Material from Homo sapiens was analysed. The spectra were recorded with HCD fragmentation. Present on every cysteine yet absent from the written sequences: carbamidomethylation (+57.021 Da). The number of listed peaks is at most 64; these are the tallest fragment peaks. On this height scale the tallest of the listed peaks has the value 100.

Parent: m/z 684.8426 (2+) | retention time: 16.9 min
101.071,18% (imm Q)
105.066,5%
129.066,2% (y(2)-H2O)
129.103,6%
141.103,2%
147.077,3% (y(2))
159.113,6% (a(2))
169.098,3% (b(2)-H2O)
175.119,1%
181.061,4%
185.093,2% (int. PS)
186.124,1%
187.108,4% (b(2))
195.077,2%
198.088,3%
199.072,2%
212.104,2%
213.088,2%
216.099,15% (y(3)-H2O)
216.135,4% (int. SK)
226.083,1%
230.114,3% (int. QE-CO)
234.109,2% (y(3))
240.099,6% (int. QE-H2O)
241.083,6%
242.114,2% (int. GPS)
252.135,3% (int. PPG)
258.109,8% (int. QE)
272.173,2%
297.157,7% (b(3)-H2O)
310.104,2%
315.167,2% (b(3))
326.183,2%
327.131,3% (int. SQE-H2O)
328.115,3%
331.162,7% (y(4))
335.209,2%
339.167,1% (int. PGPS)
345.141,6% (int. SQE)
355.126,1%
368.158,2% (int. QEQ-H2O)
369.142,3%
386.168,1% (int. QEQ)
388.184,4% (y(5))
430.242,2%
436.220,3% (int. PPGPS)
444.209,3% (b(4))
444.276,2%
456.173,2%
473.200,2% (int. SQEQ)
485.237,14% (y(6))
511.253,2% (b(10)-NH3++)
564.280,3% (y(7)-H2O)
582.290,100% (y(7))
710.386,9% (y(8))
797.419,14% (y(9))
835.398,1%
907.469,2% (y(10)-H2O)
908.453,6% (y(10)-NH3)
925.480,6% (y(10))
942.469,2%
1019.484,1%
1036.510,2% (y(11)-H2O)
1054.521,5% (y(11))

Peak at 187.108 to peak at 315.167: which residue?
The residue mass of glutamine (Q) is 128.059, which matches the gap of 128.059.

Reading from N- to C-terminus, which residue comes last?
A (alanine).

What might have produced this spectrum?
VSQEQSKPPGPSGA
Assignment confidence: high, 99%
Could also be: -

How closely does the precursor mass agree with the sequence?
Since the calculated m/z is 684.8413, the error works out to +1.9 ppm.

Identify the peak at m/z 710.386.
The peak at m/z 710.386 is assigned to y(8), which represents the last 8 residues (KPPGPSGA), charge 1+.

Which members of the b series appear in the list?
b2, b3 and b4.

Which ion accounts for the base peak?
m/z 582.290 is assigned as y(7), that is, the last 7 residues (PPGPSGA), charge 1+.